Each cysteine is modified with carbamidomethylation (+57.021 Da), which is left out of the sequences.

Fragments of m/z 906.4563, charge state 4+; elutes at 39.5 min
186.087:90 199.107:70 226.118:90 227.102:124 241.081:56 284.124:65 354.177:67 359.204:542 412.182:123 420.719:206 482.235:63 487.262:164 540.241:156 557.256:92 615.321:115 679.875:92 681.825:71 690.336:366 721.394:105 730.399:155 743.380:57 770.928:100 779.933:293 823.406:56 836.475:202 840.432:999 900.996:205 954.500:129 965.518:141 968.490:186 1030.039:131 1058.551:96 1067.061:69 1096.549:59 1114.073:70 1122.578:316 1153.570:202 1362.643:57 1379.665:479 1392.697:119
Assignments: y3 359.204 | y4 487.262 | y5 615.321 | y6 743.380 | y7 840.432 | y7²⁺ 420.719 | y8 968.490 | y9 1096.549 | y10 1153.570 | y12 1379.665 | y12²⁺ 690.336 | b5 557.256 | b8 954.500 | b12²⁺ 679.875 | b13²⁺ 730.399 | b14²⁺ 779.933 | b15²⁺ 836.475 | b16²⁺ 900.996 | b17²⁺ 965.518 | b18²⁺ 1030.039 | b19²⁺ 1058.551 | b20²⁺ 1122.578 | y12-NH3 1362.643 | y12-NH3²⁺ 681.825 | b7-H2O 823.406 | b13-H2O²⁺ 721.394 | b14-H2O²⁺ 770.928 | b20-NH3²⁺ 1114.073 | int(GQ) 186.087 | int(PE-CO) 199.107 | int(QP) 226.118 | int(PE) 227.102 | int(PEG) 284.124 | int(QQP) 354.177 | int(EGQP) 412.182 | int(QQPQ) 482.235 | int(PEGQQ) 540.241
Sequence: KPDTDQRLPPPLTVLEEEGQPEGQQPQQQPSR
ID confidence: near certain
Other possibilities: -
Modified residues: none
Molecular formula: C154H248N46O55
Monoisotopic mass: 3621.8023 Da
Precursor mass error: -1.7 ppm
Intensity explained: 96%
Bonds covered: 19 of 31

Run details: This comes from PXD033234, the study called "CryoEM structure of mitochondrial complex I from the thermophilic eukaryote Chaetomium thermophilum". The sample was sourced from Thermochaetoides thermophila. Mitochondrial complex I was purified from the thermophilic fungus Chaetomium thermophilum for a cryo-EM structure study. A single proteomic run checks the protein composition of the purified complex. Conditions of this sample: material: purified mitochondrial complex I. The protease used was trypsin. For these measurements the instrument was Orbitrap Fusion Lumos and fragmentation was done by HCD.